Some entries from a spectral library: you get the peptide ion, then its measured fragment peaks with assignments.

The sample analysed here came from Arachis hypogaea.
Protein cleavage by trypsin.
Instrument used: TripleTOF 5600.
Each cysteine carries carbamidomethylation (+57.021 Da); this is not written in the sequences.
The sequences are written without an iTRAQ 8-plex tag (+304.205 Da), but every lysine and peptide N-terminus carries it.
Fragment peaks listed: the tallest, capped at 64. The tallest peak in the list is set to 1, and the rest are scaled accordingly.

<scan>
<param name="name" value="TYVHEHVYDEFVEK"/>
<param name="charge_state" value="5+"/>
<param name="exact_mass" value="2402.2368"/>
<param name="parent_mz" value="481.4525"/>
<x>110.071 129.101 130.062 130.087 136.075 138.035 140.054 141.099 143.103 145.100 147.110 161.110 175.119 201.181 203.185 205.188 219.191 221.103 221.194 223.200 249.163 267.106 280.201 280.215 305.209 305.210 317.178 317.195 323.223 362.237 366.177 376.250 386.165 388.251 403.237 406.254 418.294 419.250 434.251 451.311 451.327 467.750 468.281 510.318 522.281 536.295 562.339 569.306 569.343 580.358 581.350 615.380 668.374 724.866 805.453 934.471 934.508 1029.631 1071.539 1142.618 1170.617 1230.733 1449.699 1577.751</x>
<intensity>1.00 0.10 0.09 0.13 0.49 0.11 0.12 0.23 0.21 0.12 0.15 0.10 0.14 0.62 0.38 0.12 0.43 0.09 0.17 0.10 0.10 0.13 0.14 0.12 0.32 0.32 0.13 0.10 0.19 0.09 0.08 0.08 0.08 0.23 0.09 0.14 0.10 0.09 0.08 0.37 0.42 0.08 0.15 0.19 0.18 0.18 0.10 0.09 0.12 0.08 0.08 0.09 0.19 0.11 0.16 0.19 0.09 0.15 0.19 0.09 0.10 0.09 0.08 0.11</intensity>
<annotation>"imm H" "" "" "" "imm Y" "" "" "" "" "" "" "" "" "" "" "" "" "" "" "" "" "" "" "" "" "intact tag" "" "" "" "" "internal VHE" "" "" "" "b4^2" "b1" "" "" "" "y1" "" "b5^2" "" "" "" "" "y2-H2O" "" "" "y2" "" "" "" "b9^2" "b4" "" "b5" "" "b6" "a7" "b7" "" "" "b10"</annotation>
</scan>
Confidence: secure

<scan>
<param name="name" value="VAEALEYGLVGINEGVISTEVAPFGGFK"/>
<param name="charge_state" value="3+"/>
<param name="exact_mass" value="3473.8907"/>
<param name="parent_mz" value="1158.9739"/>
<x>136.074 138.056 141.098 145.108 201.185 204.083 219.187 226.089 226.119 244.088 255.087 257.097 259.084 259.097 285.218 301.118 305.209 404.275 406.267 451.301 451.321 467.270 475.323 519.338 604.330 604.366 655.390 675.390 675.415 712.427 738.357 788.465 788.489 788.507 847.427 851.435 892.485 917.489 917.520 917.543 933.528 956.523 956.553 956.584 1006.554 1027.573 1027.594 1080.560 1080.592 1126.644 1137.597 1137.620 1137.652 1138.581 1221.675 1250.688 1250.743 1349.741 1349.788 1349.824 1356.761 1387.756 1406.746 1406.833</x>
<intensity>0.20 0.18 0.26 0.18 0.22 0.24 0.20 0.20 0.20 0.20 1.00 0.22 0.43 0.58 0.26 0.37 0.24 0.91 0.19 0.35 0.70 0.20 0.32 0.20 0.20 0.43 0.19 0.68 0.29 0.26 0.25 0.44 0.55 0.25 0.22 0.19 0.26 0.33 0.70 0.68 0.26 0.49 0.89 0.39 0.28 0.31 0.30 0.43 0.28 0.24 0.87 0.37 0.48 0.29 0.27 0.70 0.29 0.48 0.26 0.29 0.24 0.24 0.30 0.25</intensity>
<annotation>"imm Y" "" "" "" "" "" "" "" "" "" "" "" "" "" "" "internal NEG" "" "b1" "" "" "y1" "" "b2" "" "" "b3" "" "b4" "" "y4" "" "" "b5" "" "" "" "" "" "b6" "" "" "" "y6" "" "" "" "y7" "" "b7" "y8" "" "b8" "" "" "" "b9" "" "b10" "" "" "y10" "" "" ""</annotation>
</scan>
Confidence: secure